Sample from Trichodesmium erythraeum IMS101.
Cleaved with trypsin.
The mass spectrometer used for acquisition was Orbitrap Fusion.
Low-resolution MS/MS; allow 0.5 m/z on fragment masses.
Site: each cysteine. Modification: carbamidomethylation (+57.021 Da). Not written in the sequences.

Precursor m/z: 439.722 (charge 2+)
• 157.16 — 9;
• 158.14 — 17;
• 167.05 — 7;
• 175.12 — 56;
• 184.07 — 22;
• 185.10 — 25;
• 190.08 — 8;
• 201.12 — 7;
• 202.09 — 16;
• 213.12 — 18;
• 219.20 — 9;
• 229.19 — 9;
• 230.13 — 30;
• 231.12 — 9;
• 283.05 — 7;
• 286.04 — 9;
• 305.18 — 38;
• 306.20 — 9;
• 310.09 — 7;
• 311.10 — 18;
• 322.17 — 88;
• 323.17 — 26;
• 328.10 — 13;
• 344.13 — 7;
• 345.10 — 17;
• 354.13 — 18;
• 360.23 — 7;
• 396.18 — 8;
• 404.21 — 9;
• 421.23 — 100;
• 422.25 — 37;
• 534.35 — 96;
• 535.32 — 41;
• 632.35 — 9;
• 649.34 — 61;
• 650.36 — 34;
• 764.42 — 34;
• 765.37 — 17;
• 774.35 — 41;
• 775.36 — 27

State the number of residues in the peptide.
The peptide is 7 residues long.

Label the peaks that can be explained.
175.12 y1 +R | 322.17 y2 +F | 421.23 y3 +V | 534.35 y4 +L | 649.34 y5 +D | 764.42 y6 +D | 230.13 b2 +ND | 345.10 b3 +D | 157.16 y1-H2O | 158.14 y1-NH3 | 305.18 y2-NH3 | 404.21 y3-NH3 | 632.35 y5-NH3 | 213.12 b2-NH3 | 328.10 b3-NH3 | 202.09 a2 | 422.25 y3 M+1 | 535.32 y4 M+1 | 650.36 y5 M+1 | 765.37 y6 M+1

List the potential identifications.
{"NDDLVFR": "99%"}

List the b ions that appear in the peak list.
b2 and b3.

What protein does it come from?
Methyltransferase small domain-containing protein (Tery_4387, Q10WJ8), residues 172 to 178.

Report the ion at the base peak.
Ion y3 is the peak at m/z 421.23: the last 3 residues (VFR), charge 1+.

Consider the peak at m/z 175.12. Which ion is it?
That peak, m/z 175.12, is y1: the last residue (R), charge 1+.